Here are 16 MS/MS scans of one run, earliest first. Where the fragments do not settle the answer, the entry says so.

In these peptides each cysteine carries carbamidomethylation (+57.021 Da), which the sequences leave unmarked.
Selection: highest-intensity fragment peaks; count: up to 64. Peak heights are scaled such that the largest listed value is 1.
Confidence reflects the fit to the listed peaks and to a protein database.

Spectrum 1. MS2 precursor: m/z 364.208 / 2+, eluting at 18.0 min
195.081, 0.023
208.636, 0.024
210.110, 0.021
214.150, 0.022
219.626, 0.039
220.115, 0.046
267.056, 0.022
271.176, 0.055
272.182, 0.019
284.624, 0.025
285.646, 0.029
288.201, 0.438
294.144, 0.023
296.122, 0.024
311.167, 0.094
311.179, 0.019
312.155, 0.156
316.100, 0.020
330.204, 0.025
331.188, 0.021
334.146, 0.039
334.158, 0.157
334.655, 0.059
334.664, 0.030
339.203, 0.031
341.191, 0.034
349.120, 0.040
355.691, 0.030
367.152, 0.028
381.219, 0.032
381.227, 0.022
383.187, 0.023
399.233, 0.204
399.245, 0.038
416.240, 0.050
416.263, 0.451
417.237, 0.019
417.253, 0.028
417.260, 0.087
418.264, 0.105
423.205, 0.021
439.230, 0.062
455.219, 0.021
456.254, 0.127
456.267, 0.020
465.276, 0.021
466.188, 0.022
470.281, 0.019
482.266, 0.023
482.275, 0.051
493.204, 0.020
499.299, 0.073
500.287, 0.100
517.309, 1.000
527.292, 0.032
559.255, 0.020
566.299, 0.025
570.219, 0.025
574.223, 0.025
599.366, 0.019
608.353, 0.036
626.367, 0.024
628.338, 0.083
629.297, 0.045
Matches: unidentified
Precursor neutral mass: 726.401 Da

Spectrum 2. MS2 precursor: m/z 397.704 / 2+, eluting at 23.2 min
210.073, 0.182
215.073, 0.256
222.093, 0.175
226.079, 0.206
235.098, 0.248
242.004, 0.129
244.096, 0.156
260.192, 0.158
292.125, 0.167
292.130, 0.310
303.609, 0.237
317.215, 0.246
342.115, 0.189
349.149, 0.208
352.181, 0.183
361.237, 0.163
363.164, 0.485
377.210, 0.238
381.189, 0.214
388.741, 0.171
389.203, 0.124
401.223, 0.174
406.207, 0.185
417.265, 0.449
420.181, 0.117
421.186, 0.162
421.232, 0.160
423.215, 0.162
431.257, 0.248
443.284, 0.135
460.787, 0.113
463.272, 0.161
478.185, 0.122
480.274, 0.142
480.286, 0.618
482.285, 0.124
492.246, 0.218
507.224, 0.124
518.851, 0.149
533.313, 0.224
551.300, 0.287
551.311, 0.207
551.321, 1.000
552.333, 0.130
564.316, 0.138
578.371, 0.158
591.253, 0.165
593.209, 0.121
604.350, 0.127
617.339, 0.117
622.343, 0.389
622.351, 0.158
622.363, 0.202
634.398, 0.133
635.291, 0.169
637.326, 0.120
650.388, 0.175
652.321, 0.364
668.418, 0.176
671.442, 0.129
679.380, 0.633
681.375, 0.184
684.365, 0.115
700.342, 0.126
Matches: no reliable match
Precursor neutral mass: 793.393 Da

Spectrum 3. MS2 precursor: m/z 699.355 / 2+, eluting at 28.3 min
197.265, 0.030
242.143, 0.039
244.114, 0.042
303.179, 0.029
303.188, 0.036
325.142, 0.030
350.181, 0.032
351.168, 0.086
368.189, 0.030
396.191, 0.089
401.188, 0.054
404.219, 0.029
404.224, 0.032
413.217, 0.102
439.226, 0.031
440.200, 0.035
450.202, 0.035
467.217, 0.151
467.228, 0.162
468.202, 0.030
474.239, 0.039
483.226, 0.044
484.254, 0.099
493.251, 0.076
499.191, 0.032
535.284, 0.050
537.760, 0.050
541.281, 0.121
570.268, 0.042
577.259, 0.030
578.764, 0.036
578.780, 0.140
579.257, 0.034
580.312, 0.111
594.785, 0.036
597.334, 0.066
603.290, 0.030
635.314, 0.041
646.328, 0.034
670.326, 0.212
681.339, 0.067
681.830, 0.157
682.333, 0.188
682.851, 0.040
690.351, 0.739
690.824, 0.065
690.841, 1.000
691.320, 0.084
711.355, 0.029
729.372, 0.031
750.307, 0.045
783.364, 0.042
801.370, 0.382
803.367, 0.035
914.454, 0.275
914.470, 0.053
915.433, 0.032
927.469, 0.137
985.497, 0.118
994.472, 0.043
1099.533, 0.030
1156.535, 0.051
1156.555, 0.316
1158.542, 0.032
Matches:
#1 QIGNAIMEHTGAR	confident, 99%
Share of listed intensity explained: 68%
Bond coverage: 10 of 12
Precursor neutral mass: 1396.695 Da
Peak labels: 303.18 [y3]; 404.22 [y4]; 541.28 [y5]; 670.33 [y6]; 801.37 [y7]; 401.19 [y7++]; 914.45 [y8]; 985.50 [y9]; 493.25 [y9++]; 1099.53 [y10]; 1156.56 [y11]; 578.78 [y11++]; 635.31 [y12++]; 413.22 [b4]; 484.25 [b5]; 597.33 [b6]; 994.47 [b9]; 783.36 [y7-H2O]; 570.27 [y11-NH3++]; 396.19 [b4-NH3]; 467.23 [b5-NH3]; 580.31 [b6-NH3]; 711.36 [b7-NH3]; 603.29 [b12-H2O++]; 690.35 [parent-H2O++]; 690.84 [parent-NH3++]

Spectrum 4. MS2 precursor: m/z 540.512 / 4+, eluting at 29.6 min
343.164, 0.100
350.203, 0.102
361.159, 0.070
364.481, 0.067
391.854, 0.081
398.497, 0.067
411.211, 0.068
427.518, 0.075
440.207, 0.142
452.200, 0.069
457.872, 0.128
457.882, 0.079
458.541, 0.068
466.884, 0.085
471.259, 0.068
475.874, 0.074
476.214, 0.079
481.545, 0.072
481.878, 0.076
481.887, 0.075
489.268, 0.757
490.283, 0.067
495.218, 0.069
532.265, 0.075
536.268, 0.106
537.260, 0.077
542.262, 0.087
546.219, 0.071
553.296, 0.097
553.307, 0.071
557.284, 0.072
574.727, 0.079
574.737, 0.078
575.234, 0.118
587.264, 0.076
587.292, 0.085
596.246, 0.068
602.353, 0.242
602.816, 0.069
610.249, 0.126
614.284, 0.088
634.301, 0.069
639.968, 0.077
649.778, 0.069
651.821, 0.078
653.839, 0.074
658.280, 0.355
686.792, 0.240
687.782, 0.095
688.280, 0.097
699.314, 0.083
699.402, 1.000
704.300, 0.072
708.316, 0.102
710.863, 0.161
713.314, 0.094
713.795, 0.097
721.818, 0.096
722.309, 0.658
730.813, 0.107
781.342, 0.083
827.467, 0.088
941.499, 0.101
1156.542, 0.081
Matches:
#1 QICAEHNLDHNGAPIGGDIK	fairly confident, 90%
Share of listed intensity explained: 54%
Bond coverage: 8 of 19
Precursor neutral mass: 2158.019 Da
Peak labels: 489.27 [y5]; 602.35 [y6]; 699.40 [y7]; 350.20 [y7++]; 827.47 [y9]; 941.50 [y10]; 471.26 [y10++]; 653.84 [y13++]; 710.86 [y14++]; 639.97 [y18+++]; 730.81 [b13++]; 361.16 [b6-H2O++]; 658.28 [b11-NH3++]; 686.79 [b12-NH3++]; 721.82 [b13-H2O++]; 722.31 [b13-NH3++]; 343.16 [int. NLD]; 553.30 [int. PIGGDI]

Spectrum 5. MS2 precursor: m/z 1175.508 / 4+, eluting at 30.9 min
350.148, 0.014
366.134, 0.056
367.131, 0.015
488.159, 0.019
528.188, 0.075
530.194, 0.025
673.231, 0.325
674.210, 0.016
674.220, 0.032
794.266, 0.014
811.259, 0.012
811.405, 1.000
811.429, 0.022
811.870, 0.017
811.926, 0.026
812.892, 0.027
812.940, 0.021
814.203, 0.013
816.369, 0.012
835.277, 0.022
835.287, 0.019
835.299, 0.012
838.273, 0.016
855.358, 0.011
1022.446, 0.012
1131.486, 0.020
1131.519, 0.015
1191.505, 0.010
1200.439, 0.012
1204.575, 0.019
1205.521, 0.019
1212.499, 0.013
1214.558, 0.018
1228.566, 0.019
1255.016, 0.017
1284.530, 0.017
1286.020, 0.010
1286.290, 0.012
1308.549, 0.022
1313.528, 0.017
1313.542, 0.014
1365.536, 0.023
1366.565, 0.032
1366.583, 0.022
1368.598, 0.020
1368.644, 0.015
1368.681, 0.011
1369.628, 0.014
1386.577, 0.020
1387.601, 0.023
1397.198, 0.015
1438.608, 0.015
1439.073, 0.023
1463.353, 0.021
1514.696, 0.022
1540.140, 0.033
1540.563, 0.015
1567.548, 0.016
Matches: no peptide assigned
Precursor neutral mass: 4698.003 Da

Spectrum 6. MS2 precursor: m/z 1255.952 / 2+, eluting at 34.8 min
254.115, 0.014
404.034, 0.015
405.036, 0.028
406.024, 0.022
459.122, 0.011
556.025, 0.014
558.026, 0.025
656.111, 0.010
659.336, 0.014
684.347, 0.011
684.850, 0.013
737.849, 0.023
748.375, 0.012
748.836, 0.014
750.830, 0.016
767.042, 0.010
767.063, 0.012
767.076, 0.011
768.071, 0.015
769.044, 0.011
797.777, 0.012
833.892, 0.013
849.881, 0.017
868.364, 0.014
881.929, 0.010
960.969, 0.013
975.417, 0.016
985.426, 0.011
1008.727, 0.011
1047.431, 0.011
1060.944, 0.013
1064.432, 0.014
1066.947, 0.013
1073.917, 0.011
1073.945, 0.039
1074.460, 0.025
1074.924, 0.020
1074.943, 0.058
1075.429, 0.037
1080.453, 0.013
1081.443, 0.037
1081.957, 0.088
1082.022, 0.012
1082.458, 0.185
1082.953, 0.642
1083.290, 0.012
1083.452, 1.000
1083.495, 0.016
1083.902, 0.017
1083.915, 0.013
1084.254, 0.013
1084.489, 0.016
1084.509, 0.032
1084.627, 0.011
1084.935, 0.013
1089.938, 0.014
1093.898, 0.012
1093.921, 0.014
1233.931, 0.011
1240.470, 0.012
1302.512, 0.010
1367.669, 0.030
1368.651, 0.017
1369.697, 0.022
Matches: none found
Precursor neutral mass: 2509.889 Da

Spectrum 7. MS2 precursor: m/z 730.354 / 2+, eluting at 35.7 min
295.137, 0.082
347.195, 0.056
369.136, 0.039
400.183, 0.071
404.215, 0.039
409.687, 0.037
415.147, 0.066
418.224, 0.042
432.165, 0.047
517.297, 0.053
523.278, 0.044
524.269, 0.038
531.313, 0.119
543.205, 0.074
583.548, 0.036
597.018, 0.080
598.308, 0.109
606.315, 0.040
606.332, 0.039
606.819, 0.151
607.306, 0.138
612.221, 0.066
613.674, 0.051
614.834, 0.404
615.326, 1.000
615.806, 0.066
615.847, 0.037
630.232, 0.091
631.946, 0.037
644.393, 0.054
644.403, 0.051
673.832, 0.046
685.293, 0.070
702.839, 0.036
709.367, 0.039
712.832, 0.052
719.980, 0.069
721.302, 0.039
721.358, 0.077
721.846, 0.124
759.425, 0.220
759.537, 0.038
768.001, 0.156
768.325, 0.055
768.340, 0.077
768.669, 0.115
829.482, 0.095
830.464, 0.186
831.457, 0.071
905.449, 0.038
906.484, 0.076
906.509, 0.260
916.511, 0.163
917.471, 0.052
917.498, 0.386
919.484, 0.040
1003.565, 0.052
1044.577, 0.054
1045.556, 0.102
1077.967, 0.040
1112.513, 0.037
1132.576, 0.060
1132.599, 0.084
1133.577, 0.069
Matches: unidentified
Precursor neutral mass: 1458.693 Da
A peptide near this m/z would explain some peaks: DDPSQSANLLAEAK/2 at m/z 729.85, with 347.20 [y3]; 415.15 [b4]; 531.31 [y5]; 543.21 [b5]; 630.23 [b6]; 829.48 [y8]; 916.51 [y9]

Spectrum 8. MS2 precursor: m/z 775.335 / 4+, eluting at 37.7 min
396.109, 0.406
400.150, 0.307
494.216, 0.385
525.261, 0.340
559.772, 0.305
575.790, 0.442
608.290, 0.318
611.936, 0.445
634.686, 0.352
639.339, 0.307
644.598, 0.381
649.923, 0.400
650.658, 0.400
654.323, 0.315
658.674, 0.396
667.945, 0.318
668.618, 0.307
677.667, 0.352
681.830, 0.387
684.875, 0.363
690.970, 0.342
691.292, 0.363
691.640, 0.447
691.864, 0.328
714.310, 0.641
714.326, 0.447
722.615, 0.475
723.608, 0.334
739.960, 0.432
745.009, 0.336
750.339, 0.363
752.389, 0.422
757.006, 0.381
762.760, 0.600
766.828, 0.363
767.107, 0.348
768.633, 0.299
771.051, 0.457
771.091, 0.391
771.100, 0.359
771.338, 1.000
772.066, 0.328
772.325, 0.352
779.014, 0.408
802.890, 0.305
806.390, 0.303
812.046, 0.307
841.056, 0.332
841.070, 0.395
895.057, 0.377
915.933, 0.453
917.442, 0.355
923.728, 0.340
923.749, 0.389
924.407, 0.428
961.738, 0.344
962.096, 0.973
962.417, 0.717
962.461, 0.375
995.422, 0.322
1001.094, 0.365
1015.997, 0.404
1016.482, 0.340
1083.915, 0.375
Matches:
#1 TNDSCSVSGCSLEGSHHLAASNLDGYMTK	tentative, 40%
#2 none of these	tentative, 60%
Precursor neutral mass: 3097.311 Da
Peak labels: 714.31 [y6]; 915.93 [y17++]; 1016.00 [y19++]; 677.67 [y19+++]; 779.01 [y22+++]; 812.05 [y23+++]; 841.06 [y24+++]; 961.74 [y27+++]; 690.97 [b20+++]; 924.41 [y8-NH3]; 400.15 [b4-H2O]; 771.09 [parent-NH3++++]; 771.34 [parent-NH3++++ isotope]

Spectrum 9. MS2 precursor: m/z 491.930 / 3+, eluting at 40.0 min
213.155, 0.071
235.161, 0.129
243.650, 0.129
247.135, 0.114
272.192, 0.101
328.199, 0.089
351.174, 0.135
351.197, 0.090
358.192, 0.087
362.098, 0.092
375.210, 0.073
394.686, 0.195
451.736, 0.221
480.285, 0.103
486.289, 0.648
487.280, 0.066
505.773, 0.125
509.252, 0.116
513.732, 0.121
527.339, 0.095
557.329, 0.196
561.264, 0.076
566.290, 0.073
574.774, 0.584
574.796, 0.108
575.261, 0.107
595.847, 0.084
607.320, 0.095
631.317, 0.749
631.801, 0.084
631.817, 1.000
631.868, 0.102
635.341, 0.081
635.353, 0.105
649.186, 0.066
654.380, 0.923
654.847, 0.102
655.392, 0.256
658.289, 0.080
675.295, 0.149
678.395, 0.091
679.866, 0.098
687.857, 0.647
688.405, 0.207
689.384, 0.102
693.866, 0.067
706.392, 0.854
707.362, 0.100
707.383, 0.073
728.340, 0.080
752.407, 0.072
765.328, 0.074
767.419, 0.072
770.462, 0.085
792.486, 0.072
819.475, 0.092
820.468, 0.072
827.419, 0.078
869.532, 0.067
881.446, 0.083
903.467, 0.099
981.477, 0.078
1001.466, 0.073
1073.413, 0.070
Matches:
#1 VLIMDDEDVIRR	confident, 98%
Share of listed intensity explained: 30%
Bond coverage: 6 of 11
Precursor neutral mass: 1472.768 Da
Peak labels: 272.19 [y4++]; 451.74 [y7++]; 509.25 [y8++]; 574.77 [y9++]; 631.32 [y10++]; 687.86 [y11++]; 631.82 [y10++ isotope]

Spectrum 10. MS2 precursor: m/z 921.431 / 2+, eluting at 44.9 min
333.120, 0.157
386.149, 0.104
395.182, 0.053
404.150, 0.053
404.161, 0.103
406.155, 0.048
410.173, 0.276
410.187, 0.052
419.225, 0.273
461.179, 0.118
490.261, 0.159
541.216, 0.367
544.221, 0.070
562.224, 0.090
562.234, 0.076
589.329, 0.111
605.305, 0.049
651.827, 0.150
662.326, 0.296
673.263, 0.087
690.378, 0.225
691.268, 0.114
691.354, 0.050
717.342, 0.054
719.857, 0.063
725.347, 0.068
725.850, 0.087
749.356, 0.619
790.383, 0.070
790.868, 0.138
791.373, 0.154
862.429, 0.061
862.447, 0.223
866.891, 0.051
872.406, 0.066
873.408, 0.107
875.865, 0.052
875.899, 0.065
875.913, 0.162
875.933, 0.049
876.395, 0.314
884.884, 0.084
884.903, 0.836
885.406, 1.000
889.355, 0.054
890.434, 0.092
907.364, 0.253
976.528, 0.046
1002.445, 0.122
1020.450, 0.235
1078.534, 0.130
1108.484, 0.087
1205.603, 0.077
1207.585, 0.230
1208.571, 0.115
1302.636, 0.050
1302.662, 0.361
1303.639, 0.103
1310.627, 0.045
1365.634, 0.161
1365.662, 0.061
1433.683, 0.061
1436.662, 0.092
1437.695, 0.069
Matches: unassigned
Precursor neutral mass: 1840.847 Da
A peptide near this m/z would explain some peaks: VYM(ox)MPDGETITVSVER/2 at m/z 921.93, with 410.17 [b3]; 490.26 [y4]; 541.22 [b4]; 589.33 [y5]; 690.38 [y6]; 1205.60 [y11]; 1302.66 [y12]

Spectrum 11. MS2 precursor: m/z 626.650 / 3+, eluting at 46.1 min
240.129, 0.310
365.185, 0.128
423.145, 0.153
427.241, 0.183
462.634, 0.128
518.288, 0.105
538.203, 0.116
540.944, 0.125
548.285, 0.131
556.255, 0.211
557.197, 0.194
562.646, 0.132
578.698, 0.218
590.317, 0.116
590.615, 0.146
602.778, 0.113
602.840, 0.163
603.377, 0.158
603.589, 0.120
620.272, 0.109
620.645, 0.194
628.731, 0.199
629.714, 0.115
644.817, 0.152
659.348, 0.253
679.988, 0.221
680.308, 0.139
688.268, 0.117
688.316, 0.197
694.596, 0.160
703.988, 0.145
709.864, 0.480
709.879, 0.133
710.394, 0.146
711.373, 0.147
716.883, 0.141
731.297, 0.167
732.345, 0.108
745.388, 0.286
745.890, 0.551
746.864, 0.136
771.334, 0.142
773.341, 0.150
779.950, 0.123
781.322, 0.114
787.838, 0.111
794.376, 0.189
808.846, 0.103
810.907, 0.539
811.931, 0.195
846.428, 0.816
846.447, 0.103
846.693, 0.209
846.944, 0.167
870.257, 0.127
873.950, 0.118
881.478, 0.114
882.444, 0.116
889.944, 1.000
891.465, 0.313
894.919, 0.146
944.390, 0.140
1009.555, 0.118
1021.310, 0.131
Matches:
#1 VSAMATDGHYEITLTLR	fairly confident, 90%
Share of listed intensity explained: 31%
Bond coverage: 7 of 16
Precursor neutral mass: 1876.928 Da
Peak labels: 603.38 [y5]; 659.35 [y11++]; 709.86 [y12++]; 745.39 [y13++]; 810.91 [y14++]; 540.94 [y14+++]; 846.43 [y15++]; 889.94 [y16++]; 620.65 [parent-H2O+++]

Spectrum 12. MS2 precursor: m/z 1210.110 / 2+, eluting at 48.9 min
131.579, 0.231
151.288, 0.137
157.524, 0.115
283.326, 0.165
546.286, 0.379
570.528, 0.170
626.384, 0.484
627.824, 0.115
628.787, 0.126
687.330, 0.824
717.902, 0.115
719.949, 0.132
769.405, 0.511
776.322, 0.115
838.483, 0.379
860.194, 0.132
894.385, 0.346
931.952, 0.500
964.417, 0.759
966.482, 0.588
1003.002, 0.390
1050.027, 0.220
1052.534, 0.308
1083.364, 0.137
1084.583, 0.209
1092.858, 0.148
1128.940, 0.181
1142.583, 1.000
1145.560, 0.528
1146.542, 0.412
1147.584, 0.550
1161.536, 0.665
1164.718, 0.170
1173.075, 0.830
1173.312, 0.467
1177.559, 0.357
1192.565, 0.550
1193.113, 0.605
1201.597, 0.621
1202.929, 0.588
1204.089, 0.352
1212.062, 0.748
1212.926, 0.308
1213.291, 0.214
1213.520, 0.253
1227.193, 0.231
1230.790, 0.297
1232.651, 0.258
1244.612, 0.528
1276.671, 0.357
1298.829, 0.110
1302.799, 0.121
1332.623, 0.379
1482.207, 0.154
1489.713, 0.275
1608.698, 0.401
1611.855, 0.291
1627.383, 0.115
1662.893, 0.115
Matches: none found
Precursor neutral mass: 2418.205 Da

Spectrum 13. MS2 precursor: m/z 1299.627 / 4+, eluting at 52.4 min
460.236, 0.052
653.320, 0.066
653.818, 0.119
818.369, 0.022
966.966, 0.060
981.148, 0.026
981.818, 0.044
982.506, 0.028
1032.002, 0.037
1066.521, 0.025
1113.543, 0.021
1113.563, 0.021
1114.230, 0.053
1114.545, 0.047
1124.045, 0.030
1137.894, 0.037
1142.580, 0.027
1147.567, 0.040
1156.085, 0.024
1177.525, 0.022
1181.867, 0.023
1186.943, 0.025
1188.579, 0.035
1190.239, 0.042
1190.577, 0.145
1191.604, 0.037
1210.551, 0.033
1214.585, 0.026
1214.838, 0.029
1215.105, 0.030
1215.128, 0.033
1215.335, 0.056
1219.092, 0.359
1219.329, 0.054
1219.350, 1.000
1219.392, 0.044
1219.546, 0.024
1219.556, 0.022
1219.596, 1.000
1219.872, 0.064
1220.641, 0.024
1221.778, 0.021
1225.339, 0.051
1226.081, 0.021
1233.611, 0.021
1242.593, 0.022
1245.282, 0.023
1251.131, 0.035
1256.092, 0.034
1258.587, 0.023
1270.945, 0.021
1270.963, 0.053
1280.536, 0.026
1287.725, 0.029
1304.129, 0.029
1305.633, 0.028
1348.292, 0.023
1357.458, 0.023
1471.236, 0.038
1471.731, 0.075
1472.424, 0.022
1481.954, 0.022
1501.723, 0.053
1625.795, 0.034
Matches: unassigned
Precursor neutral mass: 5194.479 Da

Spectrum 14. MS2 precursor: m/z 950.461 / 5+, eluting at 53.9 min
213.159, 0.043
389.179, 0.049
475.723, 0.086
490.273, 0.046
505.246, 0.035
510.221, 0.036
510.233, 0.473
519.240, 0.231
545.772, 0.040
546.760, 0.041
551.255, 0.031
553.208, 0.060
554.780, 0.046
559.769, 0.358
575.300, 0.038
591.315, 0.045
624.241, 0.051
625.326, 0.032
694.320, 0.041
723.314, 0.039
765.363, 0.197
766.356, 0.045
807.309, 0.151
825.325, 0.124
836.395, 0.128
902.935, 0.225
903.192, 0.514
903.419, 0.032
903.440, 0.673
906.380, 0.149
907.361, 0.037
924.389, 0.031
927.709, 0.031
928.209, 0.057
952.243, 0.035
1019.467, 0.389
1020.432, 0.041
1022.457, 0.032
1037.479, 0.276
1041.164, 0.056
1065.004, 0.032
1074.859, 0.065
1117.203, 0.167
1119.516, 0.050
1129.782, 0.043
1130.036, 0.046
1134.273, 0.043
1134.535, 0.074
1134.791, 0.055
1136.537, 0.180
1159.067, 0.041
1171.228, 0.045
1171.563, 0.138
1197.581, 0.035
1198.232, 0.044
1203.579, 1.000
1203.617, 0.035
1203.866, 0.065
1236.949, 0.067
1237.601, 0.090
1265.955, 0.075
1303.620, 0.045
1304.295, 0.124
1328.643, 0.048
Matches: no peptide assigned
Precursor neutral mass: 4747.269 Da

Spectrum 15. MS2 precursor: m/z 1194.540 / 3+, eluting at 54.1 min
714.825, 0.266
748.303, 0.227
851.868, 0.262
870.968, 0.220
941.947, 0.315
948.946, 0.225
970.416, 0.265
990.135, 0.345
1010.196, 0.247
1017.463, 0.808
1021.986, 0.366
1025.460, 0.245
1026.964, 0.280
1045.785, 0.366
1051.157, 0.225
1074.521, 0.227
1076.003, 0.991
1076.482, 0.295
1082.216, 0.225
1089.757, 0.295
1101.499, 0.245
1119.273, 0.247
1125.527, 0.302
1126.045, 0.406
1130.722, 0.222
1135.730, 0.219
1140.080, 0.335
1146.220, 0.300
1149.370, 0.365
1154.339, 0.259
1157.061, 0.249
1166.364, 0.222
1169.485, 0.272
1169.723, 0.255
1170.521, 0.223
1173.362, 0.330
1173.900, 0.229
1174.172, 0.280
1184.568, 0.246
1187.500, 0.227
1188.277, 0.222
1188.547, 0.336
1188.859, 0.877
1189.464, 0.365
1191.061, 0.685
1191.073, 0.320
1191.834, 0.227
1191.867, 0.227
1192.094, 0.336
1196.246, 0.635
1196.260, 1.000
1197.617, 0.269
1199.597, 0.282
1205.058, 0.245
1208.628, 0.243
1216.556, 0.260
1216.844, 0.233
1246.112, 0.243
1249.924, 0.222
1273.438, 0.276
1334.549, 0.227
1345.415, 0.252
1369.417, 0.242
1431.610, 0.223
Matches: unidentified
Precursor neutral mass: 3580.598 Da

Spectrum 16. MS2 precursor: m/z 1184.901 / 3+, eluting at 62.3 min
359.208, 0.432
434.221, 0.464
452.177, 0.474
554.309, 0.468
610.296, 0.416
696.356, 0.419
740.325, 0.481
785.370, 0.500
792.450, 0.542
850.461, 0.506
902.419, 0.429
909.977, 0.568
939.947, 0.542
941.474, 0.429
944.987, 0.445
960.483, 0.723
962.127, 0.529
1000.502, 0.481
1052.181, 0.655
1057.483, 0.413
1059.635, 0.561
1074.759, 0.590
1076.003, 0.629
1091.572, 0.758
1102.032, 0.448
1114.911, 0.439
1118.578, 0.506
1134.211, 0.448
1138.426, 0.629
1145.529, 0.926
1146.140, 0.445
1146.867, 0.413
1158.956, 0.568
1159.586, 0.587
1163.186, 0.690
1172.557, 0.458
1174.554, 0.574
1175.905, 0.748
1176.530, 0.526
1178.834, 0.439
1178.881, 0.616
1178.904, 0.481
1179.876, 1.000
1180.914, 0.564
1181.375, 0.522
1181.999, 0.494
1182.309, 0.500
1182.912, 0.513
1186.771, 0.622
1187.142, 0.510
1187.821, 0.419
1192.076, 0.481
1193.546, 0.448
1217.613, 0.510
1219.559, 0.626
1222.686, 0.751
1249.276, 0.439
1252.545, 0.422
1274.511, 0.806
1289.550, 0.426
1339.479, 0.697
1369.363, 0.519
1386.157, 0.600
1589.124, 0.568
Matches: unknown
Precursor neutral mass: 3551.681 Da

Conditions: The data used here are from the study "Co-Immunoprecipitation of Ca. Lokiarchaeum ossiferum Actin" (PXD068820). The sample was obtained from Candidatus Lokiarchaeum ossiferum. The study asks which proteins interact with the archaeal actin homologue (Lokiactin) in the Asgard archaeon Candidatus Lokiarchaeum ossiferum, as part of work on actin-dependent protrusion dynamics and crawling motility. Formaldehyde-crosslinked enrichment cultures were lysed, and Lokiactin complexes were immunoprecipitated with an anti-Lokiactin antibody, with IgG beads as the negative control, in replicate pull-downs. The peptides result from digestion with trypsin. Data acquired on timsTOF HT.